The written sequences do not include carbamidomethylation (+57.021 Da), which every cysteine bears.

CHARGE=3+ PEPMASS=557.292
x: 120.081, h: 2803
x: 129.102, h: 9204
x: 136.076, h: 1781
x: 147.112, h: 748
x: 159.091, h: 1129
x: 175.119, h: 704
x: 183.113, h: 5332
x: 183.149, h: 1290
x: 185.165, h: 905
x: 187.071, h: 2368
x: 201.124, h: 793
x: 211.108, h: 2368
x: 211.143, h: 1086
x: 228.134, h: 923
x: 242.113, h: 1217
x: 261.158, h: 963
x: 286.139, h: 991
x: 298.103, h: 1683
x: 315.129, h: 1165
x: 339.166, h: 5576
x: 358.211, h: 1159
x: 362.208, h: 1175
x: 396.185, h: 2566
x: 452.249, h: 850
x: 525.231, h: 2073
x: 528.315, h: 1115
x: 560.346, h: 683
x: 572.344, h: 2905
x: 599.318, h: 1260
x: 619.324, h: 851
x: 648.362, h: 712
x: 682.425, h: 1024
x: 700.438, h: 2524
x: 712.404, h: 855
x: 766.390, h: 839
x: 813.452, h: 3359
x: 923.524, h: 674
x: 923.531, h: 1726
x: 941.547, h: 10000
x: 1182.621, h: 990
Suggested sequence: APGQPPAFASWTAIQK - 90%
Chemical formula: C78H116N20O21 | Theoretical neutral mass: 1668.8624 Da | Share of listed intensity explained: 20% | Cleavages seen: 4 of 15 | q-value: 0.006 | Measured neutral mass: 1668.854 Da
Peaks accounted for:
| m/z | ion |
|---|---|
| 120.081 | imm(F) |
| 129.102 | y1-H2O+ |
| 147.112 | y1+ |
| 159.091 | imm(W) |
| 560.346 | y5+ |
| 619.324 | b7+ |
| 766.390 | b8+ |

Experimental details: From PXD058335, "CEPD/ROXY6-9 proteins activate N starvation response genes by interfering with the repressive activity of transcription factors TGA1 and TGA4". Species: Arabidopsis thaliana. Conditions of this sample: strain: Col-0; material: root; treatment: biotin 150 µM, 1 h; extract: streptavidin pull-down of biotinylated proteins. Digestion enzyme: trypsin. Analysis was carried out on Q Exactive HF. Charge deconvolution was applied to those fragments whose charge was readable.